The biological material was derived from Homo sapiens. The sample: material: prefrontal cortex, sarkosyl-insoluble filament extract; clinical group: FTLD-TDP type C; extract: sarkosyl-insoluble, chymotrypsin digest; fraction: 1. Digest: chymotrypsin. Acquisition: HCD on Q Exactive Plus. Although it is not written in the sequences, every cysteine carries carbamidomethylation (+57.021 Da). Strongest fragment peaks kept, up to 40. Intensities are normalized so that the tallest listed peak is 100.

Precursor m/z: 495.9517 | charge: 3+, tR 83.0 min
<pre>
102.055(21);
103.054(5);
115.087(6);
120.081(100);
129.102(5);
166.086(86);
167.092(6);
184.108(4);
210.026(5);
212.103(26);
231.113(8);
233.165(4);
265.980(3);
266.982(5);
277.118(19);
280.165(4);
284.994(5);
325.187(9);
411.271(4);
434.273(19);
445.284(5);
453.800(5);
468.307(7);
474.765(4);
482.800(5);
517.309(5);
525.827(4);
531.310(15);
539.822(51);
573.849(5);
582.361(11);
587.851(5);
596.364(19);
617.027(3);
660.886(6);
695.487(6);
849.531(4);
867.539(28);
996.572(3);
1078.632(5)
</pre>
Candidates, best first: {"LARKLIGDPNLEF": "secure"}
Mods: none
Molecular formula: C68H112N18O19
Calculated monoisotopic mass: 1484.8351 Da
Precursor error: -1.2 ppm
Matched intensity: 80%
Species: Homo sapiens
Neutral mass: 1484.833 Da
Residues the ladder does not order: L1-I6, G7-D8
Assignments: 102.055: E immonium, 120.081: F immonium, 166.086: y1, 167.092: y1 iso1, 184.108: internal PN-CO, 212.103: internal PN, 277.118: y2-H2O, 325.187: internal PNL, 434.273: b8++, 482.800: b9++, 531.310: b10-NH3++, 539.822: b10++, 587.851: b11-NH3++, 596.364: b11++, 660.886: b12++, 695.487: b6, 849.531: b8-H2O, 867.539: b8, 1078.632: b10